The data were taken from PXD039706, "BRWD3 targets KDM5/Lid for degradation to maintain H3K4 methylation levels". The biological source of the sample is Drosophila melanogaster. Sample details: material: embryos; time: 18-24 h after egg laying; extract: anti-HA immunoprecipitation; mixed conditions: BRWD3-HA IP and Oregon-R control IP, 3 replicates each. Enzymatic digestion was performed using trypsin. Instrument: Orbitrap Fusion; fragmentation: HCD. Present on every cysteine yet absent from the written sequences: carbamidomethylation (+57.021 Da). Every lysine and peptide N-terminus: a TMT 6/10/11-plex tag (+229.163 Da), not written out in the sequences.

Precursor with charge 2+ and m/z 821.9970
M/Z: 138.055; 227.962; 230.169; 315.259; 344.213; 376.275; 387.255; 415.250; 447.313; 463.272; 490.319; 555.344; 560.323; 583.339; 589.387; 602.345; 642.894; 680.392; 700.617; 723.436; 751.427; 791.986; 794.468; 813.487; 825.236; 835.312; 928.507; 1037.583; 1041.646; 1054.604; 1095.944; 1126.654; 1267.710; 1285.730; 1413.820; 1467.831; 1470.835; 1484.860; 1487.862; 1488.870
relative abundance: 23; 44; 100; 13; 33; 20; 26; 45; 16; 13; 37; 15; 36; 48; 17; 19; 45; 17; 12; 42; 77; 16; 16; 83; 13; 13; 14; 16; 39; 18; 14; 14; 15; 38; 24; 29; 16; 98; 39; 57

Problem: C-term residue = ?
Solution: Lysine, K.

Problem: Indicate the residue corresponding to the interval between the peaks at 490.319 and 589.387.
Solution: A difference of 99.068 is observed; it matches valine (V), residue mass 99.068.

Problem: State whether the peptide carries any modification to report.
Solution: No, there is none to report.

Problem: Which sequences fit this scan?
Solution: ESRPEIIVGGK
Match probability: 98%

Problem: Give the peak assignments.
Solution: 376.275 y1, 490.319 y3, 589.387 y4, 1041.646 y8, 642.894 y10 2+, 602.345 b3, 1054.604 b7, 1267.710 b10, 1037.583 b7-NH3, 813.487 precursor-NH3 2+, 230.169 whole tag

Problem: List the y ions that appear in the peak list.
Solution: y1, y3, y4, y8 and y10.

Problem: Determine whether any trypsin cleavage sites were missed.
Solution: Zero missed sites.

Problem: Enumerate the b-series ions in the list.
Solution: b3, b7 and b10.